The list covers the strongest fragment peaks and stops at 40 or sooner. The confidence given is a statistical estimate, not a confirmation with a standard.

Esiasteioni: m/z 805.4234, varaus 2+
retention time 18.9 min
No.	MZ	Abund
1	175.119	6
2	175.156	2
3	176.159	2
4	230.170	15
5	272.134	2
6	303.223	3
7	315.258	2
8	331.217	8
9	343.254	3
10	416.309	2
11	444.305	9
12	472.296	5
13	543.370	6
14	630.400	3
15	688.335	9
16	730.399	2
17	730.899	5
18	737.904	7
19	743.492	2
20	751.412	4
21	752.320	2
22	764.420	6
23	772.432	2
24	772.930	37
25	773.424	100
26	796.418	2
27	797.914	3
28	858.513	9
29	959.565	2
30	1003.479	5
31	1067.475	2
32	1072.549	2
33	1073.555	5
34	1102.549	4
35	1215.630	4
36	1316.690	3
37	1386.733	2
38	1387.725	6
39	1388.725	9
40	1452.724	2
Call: [TMT6plex]-TIVSLDTSQM[Oxidation]NR [0.99]
PTMs: a TMT 6/10/11-plex tag on the N-terminus and oxidation on M10 | Molecular formula: C63[13C]4H117N18[15N]O24S | Calculated monoisotopic mass: 1608.8344 Da | Precursor mass error: -1.3 ppm | From protein: Alkylglycerone-phosphate synthase (AGPS, F1P5J7) | Order taken from the database: S8-N11
Explained peaks: y1+ 175.119; y9+ 1067.475; b1+ 331.217; b2+ 444.305; b3+ 543.370; b4+ 630.400; b5+ 743.492; b6+ 858.513; b7+ 959.565; y2-NH3+ 272.134; y6-CH4SO+ 688.335; y9-CH4SO+ 1003.479; y10-CH4SO+ 1102.549; y11-CH4SO+ 1215.630; a1+ 303.223; a2+ 416.309; precursor-CH4SO++ 773.424; precursor-H2O++ 796.418; whole tag 230.170

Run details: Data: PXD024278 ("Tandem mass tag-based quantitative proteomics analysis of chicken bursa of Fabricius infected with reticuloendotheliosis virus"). Taxon: Gallus gallus. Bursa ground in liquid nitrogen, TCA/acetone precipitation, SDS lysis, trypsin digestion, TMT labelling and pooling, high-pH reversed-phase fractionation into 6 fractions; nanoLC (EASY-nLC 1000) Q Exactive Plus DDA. Digestion was done with trypsin. MS2 spectra: HCD, acquired on Q Exactive Plus.